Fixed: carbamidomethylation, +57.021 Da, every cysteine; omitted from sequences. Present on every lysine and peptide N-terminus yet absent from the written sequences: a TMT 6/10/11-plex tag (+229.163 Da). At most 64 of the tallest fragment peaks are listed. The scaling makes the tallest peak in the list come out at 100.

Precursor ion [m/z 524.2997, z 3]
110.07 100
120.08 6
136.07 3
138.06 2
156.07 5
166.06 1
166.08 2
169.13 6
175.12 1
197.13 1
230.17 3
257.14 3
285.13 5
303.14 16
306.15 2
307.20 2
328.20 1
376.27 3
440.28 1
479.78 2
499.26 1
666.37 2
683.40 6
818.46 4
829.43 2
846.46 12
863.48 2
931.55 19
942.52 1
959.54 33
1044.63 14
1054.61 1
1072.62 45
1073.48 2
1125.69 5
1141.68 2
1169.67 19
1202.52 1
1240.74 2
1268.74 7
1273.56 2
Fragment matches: 166.08 y1, 303.14 y2, 499.26 y4, 683.40 b4, 846.46 b5, 959.54 b6, 1072.62 b7, 1169.67 b8, 1268.74 b9, 285.13 y2-H2O, 440.28 b2-NH3, 666.37 b4-NH3, 829.43 b5-NH3, 942.52 b6-NH3, 1054.61 b7-H2O, 818.46 a5, 931.55 a6, 1044.63 a7, 1141.68 a8, 1240.74 a9, 169.13 int. PV-CO, 197.13 int. PV, 110.07 imm(H), 120.08 imm(F), 136.07 imm(Y), 230.17 cleaved tag
Peptide call: ARPEYLIPVHF
Confidence in the match: high, 99%
Elemental formula: C73[13C]4H116N17[15N]O17 | Calculated mass: 1569.8870 Da | Precursor mass error: -6.2 ppm | Explained intensity: 90% | Protein: Alpha-1,4 glucan phosphorylase (NEMVEDRAFT_v1g246875, A7SR65) | Position in protein: 195-205 | Species: Nematostella vectensis | Observed mass: 1569.877 Da | Peptide ends: one end was not made by the enzyme

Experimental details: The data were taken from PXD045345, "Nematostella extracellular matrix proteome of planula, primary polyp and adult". Material from Nematostella vectensis was analysed. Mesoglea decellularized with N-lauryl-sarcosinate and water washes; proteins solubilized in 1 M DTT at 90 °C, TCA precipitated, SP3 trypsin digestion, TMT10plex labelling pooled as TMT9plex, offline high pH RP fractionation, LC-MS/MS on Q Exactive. Recorded for this sample: material: decellularized mesoglea (extracellular matrix). The peptides come from proteins digested with trypsin. Mass spectrometer used: Q Exactive.